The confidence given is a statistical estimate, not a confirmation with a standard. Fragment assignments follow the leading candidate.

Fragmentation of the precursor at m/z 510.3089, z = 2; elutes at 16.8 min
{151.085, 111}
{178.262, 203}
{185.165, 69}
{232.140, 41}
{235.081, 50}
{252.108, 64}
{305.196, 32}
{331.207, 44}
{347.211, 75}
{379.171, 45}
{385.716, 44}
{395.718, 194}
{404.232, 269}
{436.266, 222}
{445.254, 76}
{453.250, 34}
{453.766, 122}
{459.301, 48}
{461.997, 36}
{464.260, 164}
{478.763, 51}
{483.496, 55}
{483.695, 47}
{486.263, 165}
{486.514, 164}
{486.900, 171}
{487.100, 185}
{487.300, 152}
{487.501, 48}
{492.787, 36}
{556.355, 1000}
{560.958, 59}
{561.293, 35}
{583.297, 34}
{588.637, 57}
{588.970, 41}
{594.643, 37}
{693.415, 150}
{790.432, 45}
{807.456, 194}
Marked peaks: 185.165 a2; 232.140 y2; 252.108 int(NH); 331.207 y3; 347.211 y6++; 395.718 y7-NH3++; 404.232 y7++; 436.266 a4; 445.254 y8-NH3++; 453.766 y8++; 459.301 y4; 464.260 b4; 556.355 y5; 693.415 y6; 790.432 y7-NH3; 807.456 y7
Peptide matches:
#1 IVNHPKVGR | near certain, 99%
Chemical formula: C45H78N16O11
Bonds covered: 7 of 8
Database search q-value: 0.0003
Protein match: Double-stranded RNA-specific adenosine deaminase (ADAR, P55265)
Protein positions: 1100-1108
Species: Homo sapiens
Observed mass: 1018.603 Da
Residues the ladder does not order: G8-R9

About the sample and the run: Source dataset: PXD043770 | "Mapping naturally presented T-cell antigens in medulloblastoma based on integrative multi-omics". Biological source: Homo sapiens. The sample: material: brain tumor tissue; clinical group: medulloblastoma; extract: HLA class I immunoprecipitation (W6/32). Measurement was carried out with no protease digestion. Recorded with CID fragmentation (instrument: Orbitrap Fusion Lumos).